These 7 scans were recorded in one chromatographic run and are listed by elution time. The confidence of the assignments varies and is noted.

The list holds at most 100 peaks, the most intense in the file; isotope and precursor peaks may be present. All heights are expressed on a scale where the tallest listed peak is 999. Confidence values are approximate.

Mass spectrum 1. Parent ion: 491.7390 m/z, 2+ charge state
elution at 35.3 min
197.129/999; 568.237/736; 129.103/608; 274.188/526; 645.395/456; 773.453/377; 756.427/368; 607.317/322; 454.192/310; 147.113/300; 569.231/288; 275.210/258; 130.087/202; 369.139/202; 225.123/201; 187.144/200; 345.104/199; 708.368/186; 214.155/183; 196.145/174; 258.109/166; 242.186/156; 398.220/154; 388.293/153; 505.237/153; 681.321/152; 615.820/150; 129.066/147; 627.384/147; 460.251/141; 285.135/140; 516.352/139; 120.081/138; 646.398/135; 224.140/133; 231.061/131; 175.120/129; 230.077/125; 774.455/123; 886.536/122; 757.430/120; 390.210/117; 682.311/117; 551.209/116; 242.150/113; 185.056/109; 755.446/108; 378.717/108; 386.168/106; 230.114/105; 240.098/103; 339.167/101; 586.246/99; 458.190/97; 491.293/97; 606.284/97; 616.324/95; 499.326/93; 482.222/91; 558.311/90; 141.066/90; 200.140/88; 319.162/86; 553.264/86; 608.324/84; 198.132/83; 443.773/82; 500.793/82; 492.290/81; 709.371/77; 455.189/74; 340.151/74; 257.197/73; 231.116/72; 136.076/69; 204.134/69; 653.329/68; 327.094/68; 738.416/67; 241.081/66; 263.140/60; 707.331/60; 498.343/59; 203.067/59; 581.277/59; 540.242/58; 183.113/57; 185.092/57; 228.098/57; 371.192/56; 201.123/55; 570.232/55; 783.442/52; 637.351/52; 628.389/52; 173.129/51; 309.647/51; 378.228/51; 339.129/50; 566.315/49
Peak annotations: 175.120 (y1 +R) | 274.188 (y2 +V) | 460.251 (y4 +AD) | 607.317 (y5 +F) | 708.368 (y6 +T) | 482.222 (parent-H2O^2+) | 120.081 (imm F) | 608.324 (y5 iso1) | 709.371 (y6 iso1)
Suggested sequence: DGTTFADVR with an M+1 precursor [0.90]

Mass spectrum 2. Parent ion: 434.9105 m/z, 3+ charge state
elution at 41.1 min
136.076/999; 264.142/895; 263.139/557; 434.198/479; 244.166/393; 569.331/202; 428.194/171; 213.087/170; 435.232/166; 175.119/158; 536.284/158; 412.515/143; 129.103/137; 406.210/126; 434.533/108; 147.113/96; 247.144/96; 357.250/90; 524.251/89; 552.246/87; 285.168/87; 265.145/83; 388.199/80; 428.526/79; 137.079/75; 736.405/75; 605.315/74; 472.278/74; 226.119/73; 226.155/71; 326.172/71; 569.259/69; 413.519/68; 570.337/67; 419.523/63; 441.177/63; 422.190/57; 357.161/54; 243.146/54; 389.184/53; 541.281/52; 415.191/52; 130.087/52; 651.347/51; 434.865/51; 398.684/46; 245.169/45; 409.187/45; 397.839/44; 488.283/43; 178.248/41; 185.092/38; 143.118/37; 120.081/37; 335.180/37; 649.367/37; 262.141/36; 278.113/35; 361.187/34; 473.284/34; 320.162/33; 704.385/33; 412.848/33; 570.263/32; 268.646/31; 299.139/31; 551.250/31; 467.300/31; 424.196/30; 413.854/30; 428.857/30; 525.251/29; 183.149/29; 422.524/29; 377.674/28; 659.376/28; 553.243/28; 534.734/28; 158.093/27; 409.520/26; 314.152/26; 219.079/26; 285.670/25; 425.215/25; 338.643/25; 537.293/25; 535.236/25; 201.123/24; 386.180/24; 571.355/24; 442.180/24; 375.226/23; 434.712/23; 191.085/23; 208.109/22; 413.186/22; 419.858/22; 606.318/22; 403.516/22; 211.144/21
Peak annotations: 147.113 (y1 +K) | 262.141 (y2 +D) | 375.226 (y3 +L) | 605.315 (y5 +TE) | 704.385 (y6 +V) | 467.300 (b5) | 129.103 (y1-H2O) | 130.087 (y1-NH3) | 606.318 (y5 iso1)
Suggested sequence: KIPGAMVTELDK with an M+1 precursor [0.80]

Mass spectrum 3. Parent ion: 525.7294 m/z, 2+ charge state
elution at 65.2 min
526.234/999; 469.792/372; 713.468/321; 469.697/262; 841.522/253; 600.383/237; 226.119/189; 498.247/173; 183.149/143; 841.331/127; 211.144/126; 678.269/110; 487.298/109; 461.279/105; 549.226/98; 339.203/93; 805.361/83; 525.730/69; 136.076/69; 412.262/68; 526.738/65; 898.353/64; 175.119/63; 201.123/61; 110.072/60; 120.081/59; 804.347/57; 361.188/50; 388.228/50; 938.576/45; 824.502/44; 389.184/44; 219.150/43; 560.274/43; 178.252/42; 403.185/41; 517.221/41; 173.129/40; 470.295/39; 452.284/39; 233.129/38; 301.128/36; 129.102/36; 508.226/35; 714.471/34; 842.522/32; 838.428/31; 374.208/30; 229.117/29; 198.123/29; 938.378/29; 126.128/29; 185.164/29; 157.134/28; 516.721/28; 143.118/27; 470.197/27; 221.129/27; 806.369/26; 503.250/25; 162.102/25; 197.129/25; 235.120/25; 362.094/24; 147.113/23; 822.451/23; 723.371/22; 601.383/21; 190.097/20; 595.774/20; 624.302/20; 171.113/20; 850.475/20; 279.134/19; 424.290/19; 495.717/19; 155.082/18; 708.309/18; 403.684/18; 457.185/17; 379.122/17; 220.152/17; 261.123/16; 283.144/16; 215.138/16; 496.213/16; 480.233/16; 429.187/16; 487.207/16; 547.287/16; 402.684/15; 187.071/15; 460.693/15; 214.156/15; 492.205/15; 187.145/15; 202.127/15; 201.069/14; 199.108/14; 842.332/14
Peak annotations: none made
Suggested sequence: no confident match

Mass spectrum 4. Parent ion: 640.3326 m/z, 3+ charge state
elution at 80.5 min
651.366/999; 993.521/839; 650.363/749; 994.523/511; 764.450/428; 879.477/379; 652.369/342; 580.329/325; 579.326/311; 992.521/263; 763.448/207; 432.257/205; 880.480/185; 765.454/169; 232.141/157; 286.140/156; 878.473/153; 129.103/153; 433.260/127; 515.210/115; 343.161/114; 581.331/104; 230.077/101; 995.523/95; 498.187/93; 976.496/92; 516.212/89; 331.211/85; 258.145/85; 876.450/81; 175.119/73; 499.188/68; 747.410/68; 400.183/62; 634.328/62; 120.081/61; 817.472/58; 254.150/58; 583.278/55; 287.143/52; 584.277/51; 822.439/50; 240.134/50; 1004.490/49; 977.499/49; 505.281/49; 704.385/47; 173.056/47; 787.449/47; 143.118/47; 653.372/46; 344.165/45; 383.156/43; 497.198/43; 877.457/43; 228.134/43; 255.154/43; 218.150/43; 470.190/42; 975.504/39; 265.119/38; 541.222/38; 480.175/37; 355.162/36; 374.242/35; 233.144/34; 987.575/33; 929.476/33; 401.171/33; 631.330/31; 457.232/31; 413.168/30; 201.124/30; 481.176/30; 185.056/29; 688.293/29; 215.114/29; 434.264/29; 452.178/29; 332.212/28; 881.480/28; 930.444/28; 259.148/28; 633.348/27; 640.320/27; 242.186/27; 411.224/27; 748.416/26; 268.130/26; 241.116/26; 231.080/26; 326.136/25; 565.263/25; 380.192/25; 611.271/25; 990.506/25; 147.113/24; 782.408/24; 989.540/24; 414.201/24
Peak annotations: 147.113 (y1 +K) | 218.150 (y2 +A) | 374.242 (y4 +GV) | 505.281 (y5 +M) | 634.328 (y6 +E) | 747.410 (y7 +L) | 876.450 (y8 +E) | 989.540 (y9 +L) | 242.186 (b2 +LK) | 782.408 (b7) | 929.476 (b8 +F) | 129.103 (y1-H2O) | 201.124 (y2-NH3) | 254.150 (b5-H2O^2+) | 120.081 (imm F) | 748.416 (y7 iso1) | 877.457 (y8 iso1)
Suggested sequence: LKPGEEQFLELEMGVAK with an M+1 precursor [0.55] / LKPGEEQ(deam)FLELEMGVAK [0.25]
Deamidation and a 13C precursor both add about 1 Da.

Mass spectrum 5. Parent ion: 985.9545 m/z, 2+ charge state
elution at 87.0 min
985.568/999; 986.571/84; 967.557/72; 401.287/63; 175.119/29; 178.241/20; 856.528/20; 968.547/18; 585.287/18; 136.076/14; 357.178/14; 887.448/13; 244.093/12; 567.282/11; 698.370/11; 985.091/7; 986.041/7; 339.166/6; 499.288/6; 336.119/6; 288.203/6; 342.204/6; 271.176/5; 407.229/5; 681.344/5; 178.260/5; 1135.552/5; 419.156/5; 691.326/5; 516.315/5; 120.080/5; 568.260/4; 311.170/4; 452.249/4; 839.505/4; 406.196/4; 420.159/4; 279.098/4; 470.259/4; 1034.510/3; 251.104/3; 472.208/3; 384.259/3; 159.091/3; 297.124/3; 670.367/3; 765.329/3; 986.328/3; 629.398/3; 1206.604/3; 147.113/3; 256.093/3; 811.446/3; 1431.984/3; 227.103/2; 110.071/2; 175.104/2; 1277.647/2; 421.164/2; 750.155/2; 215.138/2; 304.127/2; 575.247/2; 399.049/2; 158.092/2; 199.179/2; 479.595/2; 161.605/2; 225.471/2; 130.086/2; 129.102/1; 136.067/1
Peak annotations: 147.113 (y1 +K) | 406.196 (y4 +DSG) | 691.326 (y7 +GDI) | 887.448 (y9 +PV) | 1034.510 (y10 +F) | 1135.552 (y11 +T) | 1206.604 (y12 +A) | 1277.647 (y13 +A) | 336.119 (b3 +N(deam)GY) | 129.102 (y1-H2O) | 130.086 (y1-NH3) | 120.080 (imm F) | 136.076 (imm Y)
Suggested sequence: N(deam)GYVGDSAATFPVGDIDSGK [0.80]

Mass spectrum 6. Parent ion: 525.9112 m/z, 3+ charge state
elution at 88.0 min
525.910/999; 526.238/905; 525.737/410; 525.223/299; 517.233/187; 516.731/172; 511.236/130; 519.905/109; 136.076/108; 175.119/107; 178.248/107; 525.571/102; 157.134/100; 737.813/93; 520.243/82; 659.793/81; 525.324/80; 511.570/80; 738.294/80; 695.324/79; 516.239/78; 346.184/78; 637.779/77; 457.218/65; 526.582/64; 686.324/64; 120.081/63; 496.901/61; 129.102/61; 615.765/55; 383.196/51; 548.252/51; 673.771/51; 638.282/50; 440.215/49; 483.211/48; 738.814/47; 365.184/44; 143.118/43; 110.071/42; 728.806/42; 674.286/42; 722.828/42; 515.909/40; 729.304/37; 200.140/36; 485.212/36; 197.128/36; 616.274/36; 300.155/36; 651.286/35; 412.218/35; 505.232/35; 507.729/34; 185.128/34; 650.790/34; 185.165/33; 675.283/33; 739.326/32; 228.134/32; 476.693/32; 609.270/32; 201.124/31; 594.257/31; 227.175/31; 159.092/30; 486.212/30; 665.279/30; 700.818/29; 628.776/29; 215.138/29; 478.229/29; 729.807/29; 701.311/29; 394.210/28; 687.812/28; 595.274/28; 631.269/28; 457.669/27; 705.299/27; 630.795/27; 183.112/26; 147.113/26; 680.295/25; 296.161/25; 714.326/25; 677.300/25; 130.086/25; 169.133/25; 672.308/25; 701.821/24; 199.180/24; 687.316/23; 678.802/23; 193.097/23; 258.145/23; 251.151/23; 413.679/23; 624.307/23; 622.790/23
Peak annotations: none made
Suggested sequence: none found

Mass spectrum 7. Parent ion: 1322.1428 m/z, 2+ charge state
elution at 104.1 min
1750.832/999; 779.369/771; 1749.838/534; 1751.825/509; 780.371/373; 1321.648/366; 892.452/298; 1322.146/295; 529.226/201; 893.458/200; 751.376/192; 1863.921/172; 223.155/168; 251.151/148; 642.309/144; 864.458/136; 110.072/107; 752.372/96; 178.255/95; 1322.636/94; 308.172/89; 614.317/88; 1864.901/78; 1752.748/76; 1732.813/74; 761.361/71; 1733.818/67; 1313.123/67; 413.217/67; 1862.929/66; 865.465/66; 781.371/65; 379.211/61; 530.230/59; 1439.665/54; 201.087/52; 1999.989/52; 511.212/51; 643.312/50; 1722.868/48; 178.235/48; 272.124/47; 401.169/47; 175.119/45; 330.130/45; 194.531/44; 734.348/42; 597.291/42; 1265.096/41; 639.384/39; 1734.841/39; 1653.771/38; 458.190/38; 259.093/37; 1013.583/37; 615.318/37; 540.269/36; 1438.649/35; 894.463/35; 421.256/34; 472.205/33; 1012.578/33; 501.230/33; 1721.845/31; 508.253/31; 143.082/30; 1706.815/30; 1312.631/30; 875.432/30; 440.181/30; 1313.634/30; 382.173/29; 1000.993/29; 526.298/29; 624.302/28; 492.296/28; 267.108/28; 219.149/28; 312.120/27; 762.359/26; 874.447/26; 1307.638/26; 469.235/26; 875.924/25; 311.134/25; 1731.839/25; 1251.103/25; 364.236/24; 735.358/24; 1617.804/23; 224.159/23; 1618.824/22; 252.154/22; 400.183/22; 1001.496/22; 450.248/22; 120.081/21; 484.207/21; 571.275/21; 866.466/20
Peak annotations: 175.119 (y1 +R) | 143.082 (b2 +AA) | 272.124 (b3 +E) | 401.169 (b4 +E) | 472.205 (b5 +A) | 529.226 (b6 +G) | 642.309 (b7 +I) | 779.369 (b8 +H) | 892.452 (b9 +I) | 511.212 (b6-H2O) | 624.302 (b7-H2O) | 761.361 (b8-H2O) | 874.447 (b9-H2O) | 1863.921 (b18-H2O) | 501.230 (a6) | 614.317 (a7) | 751.376 (a8) | 864.458 (a9) | 1322.146 (parent^2+) | 201.087 (internal AE) | 223.155 (internal IH-CO) | 251.151 (internal IH) | 259.093 (internal EE) | 308.172 (internal GIH) | 312.120 (internal AEE-H2O) | 330.130 (internal AEE) | 364.236 (internal IHI) | 379.211 (internal AGIH) | 421.256 (internal GIHI) | 110.072 (imm H) | 224.159 (internal IH-CO iso1) | 252.154 (internal IH iso1) | 530.230 (b6 iso1) | 615.318 (a7 iso1) | 643.312 (b7 iso1) | 762.359 (b8-H2O iso1) | 780.371 (b8 iso1) | 781.371 (b8 iso2) | 865.465 (a9 iso1) | 866.466 (a9 iso2) | 893.458 (b9 iso1) | 894.463 (b9 iso2)
Suggested sequence: AAEEAGIHIPTLCYLEGINEIGACR [0.80]

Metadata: Derived from Moorella thermoacetica ATCC 39073. Proteomics of the Moorella thermoacetica-CdS photosynthetic biohybrid system, aiming to clarify electron transport, CO2 fixation and energy production. The sample: strain: ATCC 39073. Proteins were digested with trypsin. Acquisition details: instrument Orbitrap Fusion Lumos, fragmentation HCD.